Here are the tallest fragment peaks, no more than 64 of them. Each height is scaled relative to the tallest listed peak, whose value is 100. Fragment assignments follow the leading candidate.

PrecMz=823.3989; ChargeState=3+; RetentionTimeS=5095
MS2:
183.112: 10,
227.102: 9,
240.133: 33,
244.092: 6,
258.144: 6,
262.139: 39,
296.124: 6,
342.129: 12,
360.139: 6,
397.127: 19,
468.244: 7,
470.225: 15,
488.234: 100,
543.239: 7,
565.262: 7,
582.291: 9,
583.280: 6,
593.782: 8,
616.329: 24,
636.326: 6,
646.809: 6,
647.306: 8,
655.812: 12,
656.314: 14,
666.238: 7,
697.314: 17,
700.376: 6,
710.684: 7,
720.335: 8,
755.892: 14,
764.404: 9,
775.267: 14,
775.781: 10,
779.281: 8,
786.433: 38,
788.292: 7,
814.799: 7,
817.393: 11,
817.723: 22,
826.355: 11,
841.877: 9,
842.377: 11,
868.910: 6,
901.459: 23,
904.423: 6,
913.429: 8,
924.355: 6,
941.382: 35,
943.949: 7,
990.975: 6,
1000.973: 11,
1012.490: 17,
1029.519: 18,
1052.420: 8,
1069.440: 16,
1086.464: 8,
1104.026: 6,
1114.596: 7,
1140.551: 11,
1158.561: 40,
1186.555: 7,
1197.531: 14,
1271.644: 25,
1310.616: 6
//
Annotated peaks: [(183.112, "a2"), (227.102, "int PE"), (240.133, "int EK-H2O"), (244.092, "int DQ"), (258.144, "int EK"), (262.139, "y2"), (342.129, "int PED"), (468.244, "b4"), (470.225, "y4-H2O"), (488.234, "y4"), (565.262, "b5-NH3"), (582.291, "b5"), (616.329, "y5"), (636.326, "y11++"), (646.809, "b11-H2O++"), (647.306, "b11-NH3++"), (655.812, "b11++"), (656.314, "b11++ 13C"), (697.314, "b6"), (700.376, "y12++"), (720.335, "b12++"), (755.892, "y13-NH3++"), (764.404, "y13++"), (786.433, "y7"), (817.393, "precursor-H2O+++"), (817.723, "precursor-NH3+++"), (826.355, "b7"), (841.877, "b14++"), (842.377, "b14++ 13C"), (901.459, "y8"), (924.355, "b8-NH3"), (941.382, "b8"), (943.949, "y16++"), (990.975, "b17++"), (1000.973, "y17++"), (1012.490, "y9-NH3"), (1029.519, "y9"), (1052.420, "b9-NH3"), (1069.440, "b9"), (1104.026, "b19++"), (1140.551, "y10-H2O"), (1158.561, "y10"), (1197.531, "b10"), (1271.644, "y11"), (1310.616, "b11")]
Top hit: [Gln->pyro-Glu]-QVEKNDEDQKIEQDGIKPEDK (0.99)
PTMs: cyclisation to pyroglutamate on the N-terminus
Molecular formula: C103H166N28O42
Calculated monoisotopic mass: 2467.1714 Da
Precursor error: +1.4 ppm
Intensity explained: 83%
Backbone bonds with an ion: 14 of 20
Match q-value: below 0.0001
Taxon: Macaca mulatta

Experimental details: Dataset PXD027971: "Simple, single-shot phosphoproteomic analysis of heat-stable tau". The study's record names Macaca mulatta and Rattus norvegicus. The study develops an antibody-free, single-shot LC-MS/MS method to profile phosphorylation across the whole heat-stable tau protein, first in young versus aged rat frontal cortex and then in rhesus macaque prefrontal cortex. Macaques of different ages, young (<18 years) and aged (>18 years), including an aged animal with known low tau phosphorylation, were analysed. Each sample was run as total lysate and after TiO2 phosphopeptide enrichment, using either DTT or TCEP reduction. Sample conditions: material: dorsolateral prefrontal cortex; time: 15.5 years of age; age group: young; extract: heat-stable fraction, TiO2 phosphopeptide enrichment. Protease used: trypsin. Instrument: Q Exactive.